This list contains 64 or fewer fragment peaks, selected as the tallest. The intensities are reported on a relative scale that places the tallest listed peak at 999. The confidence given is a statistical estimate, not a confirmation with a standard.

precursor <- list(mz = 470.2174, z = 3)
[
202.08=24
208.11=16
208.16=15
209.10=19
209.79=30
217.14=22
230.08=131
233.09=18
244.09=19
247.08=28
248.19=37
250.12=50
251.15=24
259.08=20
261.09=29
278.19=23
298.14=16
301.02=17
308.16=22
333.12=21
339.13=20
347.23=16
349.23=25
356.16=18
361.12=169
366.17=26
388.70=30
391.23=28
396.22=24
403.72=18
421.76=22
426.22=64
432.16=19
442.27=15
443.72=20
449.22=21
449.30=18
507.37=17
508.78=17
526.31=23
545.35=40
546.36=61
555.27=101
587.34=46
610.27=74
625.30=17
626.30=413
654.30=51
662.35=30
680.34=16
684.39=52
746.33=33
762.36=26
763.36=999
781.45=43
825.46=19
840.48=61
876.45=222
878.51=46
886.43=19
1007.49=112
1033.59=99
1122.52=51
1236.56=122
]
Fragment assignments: y3 at 426.22, y4 at 555.27, y5 at 626.30, y6 at 763.36, y7 at 876.45, y8 at 1007.49, y9 at 1122.52, y10 at 1236.56, y11++ at 654.30, y6-NH3 at 746.33, y10-NH3++ at 610.27, ND-CO internal at 202.08, HA internal at 209.10, ND internal at 230.08, EN internal at 244.09, DM internal at 247.08, IH internal at 251.15, NDM internal at 361.12, ANDM internal at 432.16
Candidate: TANDMIHAENMR[Label:13C(6)]
Estimated confidence: almost certain
Modifications: a heavy SILAC label on R12; Calculated monoisotopic mass: 1407.6330 Da; Precursor error: -1.9 ppm; Share of listed intensity explained: 68%; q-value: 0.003; Species: Homo sapiens

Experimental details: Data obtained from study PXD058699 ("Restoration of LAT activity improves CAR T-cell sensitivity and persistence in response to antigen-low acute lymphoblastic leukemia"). Species: Homo sapiens. Proteins were digested with trypsin. The mass spectrometer used for acquisition was Q Exactive HF-X. Note that fragments of known charge are reported as if singly charged.